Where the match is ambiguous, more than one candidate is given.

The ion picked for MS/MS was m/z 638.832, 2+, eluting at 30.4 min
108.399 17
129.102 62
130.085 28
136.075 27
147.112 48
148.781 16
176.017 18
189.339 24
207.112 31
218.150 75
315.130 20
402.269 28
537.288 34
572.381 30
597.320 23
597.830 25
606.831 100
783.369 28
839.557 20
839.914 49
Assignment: ADQDKM[Oxidation]GIALAK
Estimated probability: 90%
Mods: oxidation on M6 | Explained intensity: 61% | Bonds covered: 5 of 11 | Organism: Bacillus atrophaeus | Measured neutral mass: 1275.649 Da | Residues the ladder does not order: A1-Q3, D4-M6, G7-I8, A9-L10
Ion assignments:
147.112: y1
218.150: y2
402.269: y4
572.381: y6
315.130: b3
129.102: y1-H2O
130.085: y1-NH3
537.288: y10-NH3++
606.831: precursor-CH4SO++

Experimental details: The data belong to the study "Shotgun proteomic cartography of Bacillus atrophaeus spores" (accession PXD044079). The sample was sourced from Bacillus atrophaeus ATCC 9372. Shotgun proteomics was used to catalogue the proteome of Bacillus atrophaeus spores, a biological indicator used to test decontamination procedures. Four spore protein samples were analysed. The protease used was trypsin. For these measurements the instrument was Q Exactive HF.